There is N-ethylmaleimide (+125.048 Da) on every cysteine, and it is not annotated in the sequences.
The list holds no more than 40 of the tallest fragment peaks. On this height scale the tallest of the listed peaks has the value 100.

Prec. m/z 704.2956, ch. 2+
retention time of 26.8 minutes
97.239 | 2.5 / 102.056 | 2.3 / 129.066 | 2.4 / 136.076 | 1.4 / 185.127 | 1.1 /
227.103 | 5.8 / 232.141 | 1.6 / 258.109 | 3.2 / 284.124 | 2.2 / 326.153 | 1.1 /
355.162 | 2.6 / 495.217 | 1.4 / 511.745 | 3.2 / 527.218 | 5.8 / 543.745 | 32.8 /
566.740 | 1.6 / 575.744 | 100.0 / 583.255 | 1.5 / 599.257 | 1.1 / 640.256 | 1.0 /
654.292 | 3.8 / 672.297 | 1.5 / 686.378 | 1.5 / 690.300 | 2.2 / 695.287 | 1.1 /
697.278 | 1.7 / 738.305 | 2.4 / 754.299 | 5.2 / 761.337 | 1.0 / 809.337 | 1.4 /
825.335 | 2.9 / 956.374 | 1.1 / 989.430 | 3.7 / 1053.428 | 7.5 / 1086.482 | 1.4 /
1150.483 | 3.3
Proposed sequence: AGEPPMAGGGM[Oxidation]GM[Oxidation]GR (99%)
Modifications: oxidation on M11 and oxidation on M13
Elemental formula: C54H90N18O20S3
Precursor mass error: +1.8 ppm
Intensity explained: 93%
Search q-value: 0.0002
Stretches of unproven order: A1-G2, G10-M13, G14-R15
Peak labels: 575.744 [y12++], 543.745 [y12-CH4SO++], 1053.428 [y11], 527.218 [y11++], 227.103 [internal-EP], 754.299 [y8], 654.292 [b7], 989.430 [y11-CH4SO], 1150.483 [y12], 258.109 [b3], 825.335 [y9], 355.162 [b4], 129.066 [b2], 102.056 [immonium E], 284.124 [internal-GEP], 690.300 [y8-CH4SO], 697.278 [y7], 232.141 [y2], 583.255 [b6], 672.297 [precursor-CH4SO++], 495.217 [y11-CH4SO++], 1086.482 [y12-CH4SO], 326.153 [internal-PPM], 695.287 [precursor-H2O++], 956.374 [y10], 761.337 [y9-CH4SO], 640.256 [y6]

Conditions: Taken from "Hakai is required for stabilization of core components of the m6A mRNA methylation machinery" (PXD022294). The biological source of the sample is Drosophila melanogaster. Recorded for this sample: strain: S2R+; material: cells; silac mix: Hakai knockdown (heavy) vs lacZ control knockdown (light), forward. Proteolytic enzyme: trypsin. Precursors were fragmented using HCD; instrument: Q Exactive Plus.